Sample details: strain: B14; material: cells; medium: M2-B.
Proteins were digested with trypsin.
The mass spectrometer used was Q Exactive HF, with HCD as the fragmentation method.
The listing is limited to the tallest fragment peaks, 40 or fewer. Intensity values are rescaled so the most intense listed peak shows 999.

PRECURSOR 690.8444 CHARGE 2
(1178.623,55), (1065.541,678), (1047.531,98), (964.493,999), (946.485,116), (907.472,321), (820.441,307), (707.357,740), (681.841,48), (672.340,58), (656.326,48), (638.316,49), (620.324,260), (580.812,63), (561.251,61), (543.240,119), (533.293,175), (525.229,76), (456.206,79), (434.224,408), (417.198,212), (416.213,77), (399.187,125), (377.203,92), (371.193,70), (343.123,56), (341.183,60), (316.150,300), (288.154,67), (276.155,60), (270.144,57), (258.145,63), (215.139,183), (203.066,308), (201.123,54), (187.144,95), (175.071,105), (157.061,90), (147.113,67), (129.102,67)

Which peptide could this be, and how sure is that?
SDLTGSISSVGTEK
Estimated confidence: firm, 99%

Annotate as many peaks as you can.
y10 (964.493), y7 (707.357), y11 (1065.541), y4 (434.224), y9 (907.472), b2 (203.066), y8 (820.441), b3 (316.150), y6 (620.324), b4 (417.198), internal LT (215.139), y5 (533.293), b4-H2O (399.187), b6-H2O (543.240), y10-H2O (946.485), a2 (175.071), y11-H2O (1047.531), internal LT-CO (187.144), y3 (377.203), b5-H2O (456.206), y4-H2O (416.213), y1 (147.113), y1-H2O (129.102), a3 (288.154), y12-H2O++ (580.812), y2-H2O (258.145), b6 (561.251), y2 (276.155), y12 (1178.623), internal SI (201.123), b7-H2O (656.326), precursor-H2O++ (681.841)